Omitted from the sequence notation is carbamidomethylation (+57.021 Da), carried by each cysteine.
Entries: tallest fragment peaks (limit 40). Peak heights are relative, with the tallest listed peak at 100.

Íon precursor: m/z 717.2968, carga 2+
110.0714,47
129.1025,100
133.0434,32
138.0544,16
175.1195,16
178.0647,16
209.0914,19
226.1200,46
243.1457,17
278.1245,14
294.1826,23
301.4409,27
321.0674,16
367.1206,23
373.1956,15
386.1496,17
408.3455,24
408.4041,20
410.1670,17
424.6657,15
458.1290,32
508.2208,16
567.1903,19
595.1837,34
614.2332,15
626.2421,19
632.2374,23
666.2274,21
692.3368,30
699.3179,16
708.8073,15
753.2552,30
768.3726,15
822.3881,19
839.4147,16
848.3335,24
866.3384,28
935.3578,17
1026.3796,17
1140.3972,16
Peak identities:
110.0714 → imm. H
133.0434 → a1
243.1457 → internal-NK
294.1826 → y2
321.0674 → b2
424.6657 → b7-18^2+
458.1290 → b3
567.1903 → a4
595.1837 → b4
626.2421 → b10-17^2+
666.2274 → b5
753.2552 → b6
768.3726 → y6
822.3881 → y7-17
839.4147 → y7
848.3335 → b7-18
866.3384 → b7
1026.3796 → b8
1140.3972 → b9
What it could be:
  CCHHASLCNKF: 99%
Molecular formula: C58H88N20O17S3 | Calculated mass: 1432.5798 Da | Precursor mass error: -0.6 ppm | Intensity explained: 47% | Species: Equus caballus | Residues the ladder does not order: K10-F11

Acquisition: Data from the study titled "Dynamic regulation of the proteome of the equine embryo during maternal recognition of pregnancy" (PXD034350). Sample from Equus caballus. Recorded for this sample: material: embryo (conceptus). Protein digestion was performed with trypsin. The instrument was Q Exactive HF, and the fragmentation method was HCD.